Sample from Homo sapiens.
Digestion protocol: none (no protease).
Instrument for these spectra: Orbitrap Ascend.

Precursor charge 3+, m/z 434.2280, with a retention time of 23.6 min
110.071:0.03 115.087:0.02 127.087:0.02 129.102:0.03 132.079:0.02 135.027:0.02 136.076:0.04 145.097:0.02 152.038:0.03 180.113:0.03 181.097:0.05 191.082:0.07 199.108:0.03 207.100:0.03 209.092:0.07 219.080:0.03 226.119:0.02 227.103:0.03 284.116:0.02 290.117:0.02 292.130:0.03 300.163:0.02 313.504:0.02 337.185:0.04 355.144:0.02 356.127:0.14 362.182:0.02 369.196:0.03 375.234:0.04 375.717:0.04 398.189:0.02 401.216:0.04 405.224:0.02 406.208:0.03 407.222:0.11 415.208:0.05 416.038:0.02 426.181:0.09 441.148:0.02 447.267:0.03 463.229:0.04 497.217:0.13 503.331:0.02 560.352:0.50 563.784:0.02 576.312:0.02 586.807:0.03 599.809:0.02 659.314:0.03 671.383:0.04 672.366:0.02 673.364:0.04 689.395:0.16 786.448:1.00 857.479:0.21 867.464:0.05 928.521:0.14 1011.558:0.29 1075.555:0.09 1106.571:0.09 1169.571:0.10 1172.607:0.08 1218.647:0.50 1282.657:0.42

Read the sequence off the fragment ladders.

The 3+ precursor ion, m/z 434.2280, has neutral mass 1299.662 Da.

y ladder, read from the C-terminal end, beginning with water plus a proton (19.018):
y? 375.234: +356.216 = a stretch that the mass alone does not identify
y? 503.331: +128.097 = K
y? 560.352: +57.021 = G
y? 689.395: +129.043 = E
y? 786.448: +97.053 = P
y? 857.479: +71.031 = A
y? 928.521: +71.042 = A
y? 1075.555: +147.034 = M(+15.99)
y? 1172.607: +97.052 = P
From the end of the y ladder to the whole peptide (MH+): 128.06 = Q

b series, read from the N-terminus, starting from a proton (1.007):
b2 226.119: +225.112 = a gap that fits P + Q (order open)
b? 1169.571: +943.452 = a stretch that the mass alone does not identify
Remaining mass between the last b ion and MH+ - H2O: 113.09 = L/I

The complement of y 375.234 lies 243.13 from b 1169.571: a gap that fits D + K, or R + S (order open)

So far the sequence reads QPM[Oxidation]AAPEGK[243.13 Da]L, with masses in place of the unread parts. Leu and Ile weigh the same, so both are written L.

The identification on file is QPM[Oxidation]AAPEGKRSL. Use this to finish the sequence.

RS accounts for the 243.13 gap (calc. 243.133).
The peptide's calculated mass is 1299.661 Da.

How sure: almost certain
Annotation: 199.108 internal PE-CO, 209.092 b2-NH3, 219.080 internal M[Oxidation]A, 226.119 b2, 227.103 internal PE, 290.117 internal M[Oxidation]AA, 355.144 b3-H2O, 356.127 b3-NH3, 375.234 y3, 426.181 b4-H2O, 497.217 b5-H2O, 503.331 y4, 560.352 y5, 586.807 y11^2, 671.383 y6-H2O, 672.366 y6-NH3, 689.395 y6, 786.448 y7, 857.479 y8, 928.521 y9, 1011.558 y10-CH4SO, 1075.555 y10, 1169.571 b11, 1172.607 y11